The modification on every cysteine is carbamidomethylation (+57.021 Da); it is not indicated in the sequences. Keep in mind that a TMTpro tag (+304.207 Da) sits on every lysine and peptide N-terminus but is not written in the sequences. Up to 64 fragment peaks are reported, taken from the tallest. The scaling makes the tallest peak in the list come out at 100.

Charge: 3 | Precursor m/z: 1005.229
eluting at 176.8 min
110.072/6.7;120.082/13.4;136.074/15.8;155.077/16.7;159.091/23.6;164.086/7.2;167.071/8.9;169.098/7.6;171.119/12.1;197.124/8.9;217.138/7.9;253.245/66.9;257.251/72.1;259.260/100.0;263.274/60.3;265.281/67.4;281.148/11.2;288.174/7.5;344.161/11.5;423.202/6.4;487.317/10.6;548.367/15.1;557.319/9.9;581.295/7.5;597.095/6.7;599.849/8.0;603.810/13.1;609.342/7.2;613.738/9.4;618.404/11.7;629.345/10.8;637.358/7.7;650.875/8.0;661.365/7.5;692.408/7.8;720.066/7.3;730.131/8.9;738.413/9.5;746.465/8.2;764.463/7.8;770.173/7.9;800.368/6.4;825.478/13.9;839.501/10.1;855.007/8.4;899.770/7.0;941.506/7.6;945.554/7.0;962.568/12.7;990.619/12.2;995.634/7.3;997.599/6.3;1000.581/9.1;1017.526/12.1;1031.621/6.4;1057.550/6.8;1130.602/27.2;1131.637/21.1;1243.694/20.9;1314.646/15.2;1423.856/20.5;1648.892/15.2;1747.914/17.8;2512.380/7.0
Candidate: LEQPMNLIPFVETAMGLLNFK, probability 60%; else none of these, probability 40%
Precursor neutral mass: 3012.665 Da
Marked peaks:
  120.082 immonium F
  995.634 y6
  1017.526 b6
  1130.602 b7
  1243.694 b8

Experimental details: Source organism: Cricetulus griseus. Sample conditions: run type: fraction series; strain: CHO-K1 GS; material: cells; extract: tryptic peptides, high pH reversed-phase fraction; fraction: fraction 4. The enzyme used for digestion was trypsin. Instrument for these spectra: timsTOF Pro.